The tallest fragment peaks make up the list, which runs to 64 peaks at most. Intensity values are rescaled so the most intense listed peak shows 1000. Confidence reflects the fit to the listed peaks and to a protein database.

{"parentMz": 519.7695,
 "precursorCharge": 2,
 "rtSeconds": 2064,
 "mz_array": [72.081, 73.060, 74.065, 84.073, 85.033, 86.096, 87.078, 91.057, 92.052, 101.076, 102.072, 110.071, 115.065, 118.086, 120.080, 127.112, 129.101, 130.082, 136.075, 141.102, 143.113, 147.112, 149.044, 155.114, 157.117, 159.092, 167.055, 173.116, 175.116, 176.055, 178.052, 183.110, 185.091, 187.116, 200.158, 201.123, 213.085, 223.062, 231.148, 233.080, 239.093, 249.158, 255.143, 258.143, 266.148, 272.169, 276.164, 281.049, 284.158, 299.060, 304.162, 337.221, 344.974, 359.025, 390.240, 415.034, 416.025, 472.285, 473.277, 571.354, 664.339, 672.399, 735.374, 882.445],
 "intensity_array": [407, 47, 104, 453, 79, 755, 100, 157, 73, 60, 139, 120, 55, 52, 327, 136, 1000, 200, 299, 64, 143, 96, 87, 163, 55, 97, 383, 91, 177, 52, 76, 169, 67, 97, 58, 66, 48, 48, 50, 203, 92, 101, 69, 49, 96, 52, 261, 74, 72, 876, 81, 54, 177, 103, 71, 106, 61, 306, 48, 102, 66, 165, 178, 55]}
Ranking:
  (+57.02)-VFAAAAFER | 0.50
  other | 0.50
Measured neutral mass: 1037.524 Da
Ions assigned: y1+ +R (175.12), y6+ (664.34), y8+ +FA (882.45), b2+ +(+57.02)-VF (304.16), b7+ (735.37), a1+ (129.10), a2+ (276.16), Imm-V (72.08), Imm-F (120.08)

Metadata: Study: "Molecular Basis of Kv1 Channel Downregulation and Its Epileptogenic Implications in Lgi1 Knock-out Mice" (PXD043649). Source organism: Mus musculus. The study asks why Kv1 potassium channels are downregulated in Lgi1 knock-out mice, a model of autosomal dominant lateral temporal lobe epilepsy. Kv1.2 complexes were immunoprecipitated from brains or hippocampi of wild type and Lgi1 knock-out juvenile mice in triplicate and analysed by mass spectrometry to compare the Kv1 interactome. Recorded for this sample: extract: anti-Kv1.2 immunoprecipitate (CHAPS-solubilised). The enzyme used for digestion was trypsin. Data acquired on Q Exactive.